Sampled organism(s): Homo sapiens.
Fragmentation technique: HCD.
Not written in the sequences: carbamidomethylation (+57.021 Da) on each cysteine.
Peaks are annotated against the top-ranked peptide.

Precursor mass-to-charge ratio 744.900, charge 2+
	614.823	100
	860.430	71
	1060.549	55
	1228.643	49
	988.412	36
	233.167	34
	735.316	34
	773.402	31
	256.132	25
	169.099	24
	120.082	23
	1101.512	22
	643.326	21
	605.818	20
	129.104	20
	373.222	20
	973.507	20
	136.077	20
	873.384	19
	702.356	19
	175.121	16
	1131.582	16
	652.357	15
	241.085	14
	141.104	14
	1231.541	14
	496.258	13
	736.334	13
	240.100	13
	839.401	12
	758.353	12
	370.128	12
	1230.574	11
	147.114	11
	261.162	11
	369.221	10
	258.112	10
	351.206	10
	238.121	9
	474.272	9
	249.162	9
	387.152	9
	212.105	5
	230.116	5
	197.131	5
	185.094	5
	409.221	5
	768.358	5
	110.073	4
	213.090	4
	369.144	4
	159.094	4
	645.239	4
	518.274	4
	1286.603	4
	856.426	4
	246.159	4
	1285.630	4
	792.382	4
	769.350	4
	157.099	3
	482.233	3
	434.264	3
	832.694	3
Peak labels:
175.121 y1
373.222 y3
474.272 y4
702.356 y6
773.402 y7
860.430 y8
973.507 y9
1060.549 y10
1131.582 y11
1228.643 y12
614.823 y12 2+
261.162 b2
605.818 y12-H2O 2+
233.167 a2
141.104 internal-PA-CO
169.099 internal-PA
238.121 internal-PAS-H2O
256.132 internal-PAS
120.082 F immonium
Interpretation: FLPASLSANNTPTR - 99%
Elemental formula: C65H105N19O21
Calculated monoisotopic mass: 1487.7732 Da
Explained intensity: 56%
Organism: Homo sapiens